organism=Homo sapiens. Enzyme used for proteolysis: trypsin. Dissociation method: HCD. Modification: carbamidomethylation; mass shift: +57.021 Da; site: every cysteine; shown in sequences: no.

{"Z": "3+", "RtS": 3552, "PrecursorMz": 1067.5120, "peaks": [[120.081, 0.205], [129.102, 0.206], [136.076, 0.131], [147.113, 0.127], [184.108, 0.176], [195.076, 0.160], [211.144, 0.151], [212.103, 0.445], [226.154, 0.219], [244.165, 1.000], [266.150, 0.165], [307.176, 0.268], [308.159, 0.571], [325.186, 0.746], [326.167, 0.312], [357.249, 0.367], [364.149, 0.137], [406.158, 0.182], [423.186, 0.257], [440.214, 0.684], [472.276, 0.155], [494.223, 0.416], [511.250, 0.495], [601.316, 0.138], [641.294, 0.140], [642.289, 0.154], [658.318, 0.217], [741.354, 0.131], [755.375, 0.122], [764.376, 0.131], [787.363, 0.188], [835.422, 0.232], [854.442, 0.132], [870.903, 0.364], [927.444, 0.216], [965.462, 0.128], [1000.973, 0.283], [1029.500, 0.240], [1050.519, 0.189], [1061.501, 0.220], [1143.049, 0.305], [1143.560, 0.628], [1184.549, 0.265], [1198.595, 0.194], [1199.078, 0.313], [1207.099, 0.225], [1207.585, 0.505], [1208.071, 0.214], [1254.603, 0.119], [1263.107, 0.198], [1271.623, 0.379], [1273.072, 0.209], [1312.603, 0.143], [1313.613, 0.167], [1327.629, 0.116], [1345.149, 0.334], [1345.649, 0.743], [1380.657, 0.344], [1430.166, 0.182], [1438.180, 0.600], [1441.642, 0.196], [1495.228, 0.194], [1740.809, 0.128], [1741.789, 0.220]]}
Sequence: NPLDAFEQGQVFLGNKEQGYEAYEDLPK selected as M+1
Confidence in the match: 0.90
Other candidates: none
Mods: none | Chemical formula: C144H211N35O48 | Cleavages seen: 21 of 27 | Protein: Arf-GAP with dual PH domain-containing protein 2 (ADAP2, Q9NPF8) | Stretches of unproven order: N1-P2, G9-Q10, G14-K16, G19-E21
What each peak is: {"147.11": "y1", "244.17": "y2", "357.25": "y3", "472.28": "y4", "601.32": "y5", "764.38": "y6", "835.42": "y7", "1184.55": "y10", "1312.60": "y11", "1441.64": "y12", "1740.81": "y15", "870.90": "y15^2", "927.44": "y16^2", "1000.97": "y17^2", "1050.52": "y18^2", "1143.05": "y20^2", "1207.10": "y21^2", "1271.62": "y22^2", "1345.15": "y23^2", "1380.66": "y24^2", "1438.18": "y25^2", "212.10": "b2", "325.19": "b3", "440.21": "b4", "511.25": "b5", "658.32": "b6", "787.36": "b7", "129.10": "y1-H2O", "226.15": "y2-H2O", "1263.11": "y22-NH3^2", "195.08": "b2-NH3", "307.18": "b3-H2O", "308.16": "b3-NH3", "423.19": "b4-NH3", "494.22": "b5-NH3", "641.29": "b6-NH3", "184.11": "a2", "1061.50": "precursor-NH3^3", "211.14": "internal PL", "364.15": "internal YEA", "120.08": "imm. F", "136.08": "imm. Y", "1143.56": "y20^2 M+1", "1313.61": "y11 M+1", "1345.65": "y23^2 M+1"}